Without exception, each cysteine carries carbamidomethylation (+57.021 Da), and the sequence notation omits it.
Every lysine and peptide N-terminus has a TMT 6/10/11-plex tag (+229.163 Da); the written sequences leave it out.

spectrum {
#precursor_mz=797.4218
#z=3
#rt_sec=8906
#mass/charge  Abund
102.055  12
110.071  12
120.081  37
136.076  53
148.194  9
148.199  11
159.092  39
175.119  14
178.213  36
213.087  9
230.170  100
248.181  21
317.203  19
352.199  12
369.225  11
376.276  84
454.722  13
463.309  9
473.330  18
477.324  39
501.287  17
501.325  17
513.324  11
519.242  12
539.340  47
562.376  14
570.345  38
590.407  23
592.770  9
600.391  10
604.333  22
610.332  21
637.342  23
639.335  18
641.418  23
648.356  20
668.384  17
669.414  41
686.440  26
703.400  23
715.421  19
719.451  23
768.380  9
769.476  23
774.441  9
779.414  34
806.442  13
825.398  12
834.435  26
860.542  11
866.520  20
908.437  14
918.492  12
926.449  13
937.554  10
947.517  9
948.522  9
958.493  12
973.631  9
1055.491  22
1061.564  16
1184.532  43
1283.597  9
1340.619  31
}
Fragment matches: 376.276 y1 +K, 477.324 y2 +T, 590.407 y3 +I, 719.451 y4 +E, 866.520 y5 +F, 937.554 y6 +A, 668.384 y10^2+, 639.335 b3 +FFD, 768.380 b4 +E, 825.398 b5 +G, 926.449 b6 +T, 1055.491 b7 +E, 1184.532 b8 +E, 1283.597 b9 +V, 1340.619 b10 +G, 908.437 b6-H2O, 102.055 imm. E, 120.081 imm. F, 230.170 whole tag
Call: FFDEGTEEVGLAFEITK
Reliability: firm
Other contenders: none
Mods: only the fixed ones; Chemical formula: C105[13C]8H170N20[15N]2O34; Calculated monoisotopic mass: 2389.2459 Da; Explained intensity: 38%; Cleavages seen: 14 of 16; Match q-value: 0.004

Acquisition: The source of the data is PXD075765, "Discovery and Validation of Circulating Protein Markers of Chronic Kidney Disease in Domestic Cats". The sample was taken from Felis catus. Digestion was done with trypsin. Note that the instrument was Orbitrap Fusion Lumos.